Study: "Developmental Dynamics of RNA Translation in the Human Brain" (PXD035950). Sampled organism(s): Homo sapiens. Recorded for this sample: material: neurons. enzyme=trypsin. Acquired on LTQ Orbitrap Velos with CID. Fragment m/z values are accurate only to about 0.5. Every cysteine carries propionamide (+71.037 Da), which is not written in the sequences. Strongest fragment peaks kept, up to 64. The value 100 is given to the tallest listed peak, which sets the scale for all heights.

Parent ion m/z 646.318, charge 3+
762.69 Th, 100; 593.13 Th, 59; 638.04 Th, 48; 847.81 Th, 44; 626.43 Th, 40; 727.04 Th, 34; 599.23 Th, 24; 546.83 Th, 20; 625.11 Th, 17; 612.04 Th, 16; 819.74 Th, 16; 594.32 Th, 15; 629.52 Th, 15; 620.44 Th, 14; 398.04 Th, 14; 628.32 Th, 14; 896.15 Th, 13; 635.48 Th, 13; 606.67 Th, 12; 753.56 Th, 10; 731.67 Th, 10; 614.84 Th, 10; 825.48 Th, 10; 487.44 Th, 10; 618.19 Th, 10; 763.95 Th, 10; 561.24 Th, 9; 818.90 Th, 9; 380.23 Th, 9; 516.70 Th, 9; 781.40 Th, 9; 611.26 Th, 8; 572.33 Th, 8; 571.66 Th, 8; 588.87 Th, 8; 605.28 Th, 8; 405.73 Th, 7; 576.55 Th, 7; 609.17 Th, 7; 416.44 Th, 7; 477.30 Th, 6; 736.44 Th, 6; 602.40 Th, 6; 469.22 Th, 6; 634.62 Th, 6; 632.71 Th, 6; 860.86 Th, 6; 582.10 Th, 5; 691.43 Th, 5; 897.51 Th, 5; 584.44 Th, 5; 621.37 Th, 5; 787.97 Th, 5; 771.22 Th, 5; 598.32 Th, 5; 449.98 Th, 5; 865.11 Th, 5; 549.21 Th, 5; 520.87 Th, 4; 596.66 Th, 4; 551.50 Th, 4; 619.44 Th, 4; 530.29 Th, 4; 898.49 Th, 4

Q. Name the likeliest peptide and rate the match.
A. DRADALQAGASQFETSAAK, 0.98

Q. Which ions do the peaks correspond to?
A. 477.30 = y5, 593.13 = b12^2+, 753.56 = y7, 781.40 = b15^2+, 896.15 = b18^2+

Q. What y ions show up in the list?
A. y5 and y7.

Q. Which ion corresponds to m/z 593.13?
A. The peak at m/z 593.13 belongs to b12^2+, i.e. the first 12 residues (DRADALQAGASQ), charge 2+.

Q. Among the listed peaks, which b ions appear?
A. b12, b15 and b18.

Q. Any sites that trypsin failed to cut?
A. 1; cleavage was missed after R2.